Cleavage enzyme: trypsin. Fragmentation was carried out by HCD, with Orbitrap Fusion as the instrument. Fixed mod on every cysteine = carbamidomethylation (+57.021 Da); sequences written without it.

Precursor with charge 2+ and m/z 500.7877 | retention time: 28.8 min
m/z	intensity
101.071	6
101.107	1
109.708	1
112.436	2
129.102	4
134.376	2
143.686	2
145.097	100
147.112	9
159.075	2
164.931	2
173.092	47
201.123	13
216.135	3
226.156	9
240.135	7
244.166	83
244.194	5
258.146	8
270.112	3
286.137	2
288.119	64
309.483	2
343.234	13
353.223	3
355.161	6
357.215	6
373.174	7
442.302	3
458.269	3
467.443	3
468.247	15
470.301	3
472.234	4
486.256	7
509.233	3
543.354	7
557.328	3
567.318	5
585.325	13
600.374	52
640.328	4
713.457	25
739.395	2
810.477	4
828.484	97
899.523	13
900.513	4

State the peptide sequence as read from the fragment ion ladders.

Converting the precursor at m/z 500.7877 (2+) to neutral mass gives 999.561 Da.

y ladder, starting at 19.018 for water plus a proton, read from the C-terminus:
y1 147.112: +128.094 = K
y2 244.166: +97.054 = P
y3 343.234: +99.068 = V
y5 543.354: +200.120 = perhaps L/I + S, or T + V (order unknown)
y6 600.374: +57.020 = G
y7 713.457: +113.083 = L/I
y8 828.484: +115.027 = D
y9 899.523: +71.039 = A
How far from the last y ion to MH+? 101.05 = T

b-ion series, N-terminus onward, starting at 1.007 (a proton):
b2 173.092: +172.085 = perhaps A + T (order unknown)
b3 288.119: +115.027 = D

Sequence with mass gaps: TADLG{200.120}VPK. Each L may be isoleucine.

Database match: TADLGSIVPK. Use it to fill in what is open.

SI weighs 200.116, for the gap of 200.120.
Total: 999.560 Da calculated, 999.561 Da from the precursor.

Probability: 99%
Peak annotations:
101.11: immonium K
129.10: y1-H2O
145.10: a2
147.11: y1
173.09: b2
201.12: int SI
226.16: y2-H2O
240.14: int LGS-H2O
244.17: y2
258.15: int LGS
270.11: b3-H2O
288.12: b3
343.23: y3
357.22: int GSIV
373.17: int DLGS
543.35: y5
600.37: y6
640.33: b7-H2O
713.46: y7
739.40: b8-H2O
810.48: y8-H2O
828.48: y8
899.52: y9